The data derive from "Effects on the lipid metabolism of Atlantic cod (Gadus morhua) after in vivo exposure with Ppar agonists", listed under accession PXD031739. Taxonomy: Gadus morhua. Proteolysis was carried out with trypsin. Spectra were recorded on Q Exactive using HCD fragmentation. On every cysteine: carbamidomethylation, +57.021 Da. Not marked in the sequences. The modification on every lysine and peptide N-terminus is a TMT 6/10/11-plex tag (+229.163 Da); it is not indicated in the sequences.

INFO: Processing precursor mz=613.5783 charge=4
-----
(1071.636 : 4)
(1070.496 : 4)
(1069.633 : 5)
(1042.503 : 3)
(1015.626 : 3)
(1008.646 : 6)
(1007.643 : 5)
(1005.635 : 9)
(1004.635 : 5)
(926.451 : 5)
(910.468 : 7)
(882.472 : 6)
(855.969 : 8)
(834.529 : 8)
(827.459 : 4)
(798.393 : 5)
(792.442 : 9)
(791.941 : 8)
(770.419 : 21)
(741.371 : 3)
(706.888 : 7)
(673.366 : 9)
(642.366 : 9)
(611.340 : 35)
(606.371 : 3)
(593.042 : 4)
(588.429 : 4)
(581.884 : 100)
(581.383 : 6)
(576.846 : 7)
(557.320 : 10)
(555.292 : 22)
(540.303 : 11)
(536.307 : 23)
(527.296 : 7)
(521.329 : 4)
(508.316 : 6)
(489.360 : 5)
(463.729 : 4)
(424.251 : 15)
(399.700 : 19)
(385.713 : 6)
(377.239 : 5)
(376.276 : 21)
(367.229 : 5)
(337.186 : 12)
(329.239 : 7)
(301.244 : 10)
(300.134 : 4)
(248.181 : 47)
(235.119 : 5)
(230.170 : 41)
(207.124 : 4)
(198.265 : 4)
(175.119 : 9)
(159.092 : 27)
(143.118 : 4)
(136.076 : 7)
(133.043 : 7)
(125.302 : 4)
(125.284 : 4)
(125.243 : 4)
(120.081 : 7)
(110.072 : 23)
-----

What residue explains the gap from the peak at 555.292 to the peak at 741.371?
Here the gap is 186.079, a match for tryptophan (W) with its residue mass of 186.079.

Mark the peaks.
imm. H (110.072), imm. W (159.092), y1 (175.119), whole tag (230.170), b1 (367.229), b5(2+) (399.700), b2 (424.251), b7(2+) (463.729), y6(2+) (508.316), a3 (527.296), b3 (555.292), y4 (557.320), y7(2+) (576.846), y8(2+) (642.366), y9(2+) (706.888), b4 (741.371), y11(2+) (791.941), y11(2+)+i (792.442), b5 (798.393), y12(2+) (827.459), y13(2+) (855.969), b7 (926.451), y6 (1015.626)

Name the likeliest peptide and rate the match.
HGMWGAGLEMHTKPWVR (confident, 99%)

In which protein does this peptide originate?
Betaine--homocysteine S-methyltransferase 1 (LOC115545185, A0A8C4Z5D6), residues 323 to 339.

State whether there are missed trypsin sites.
No.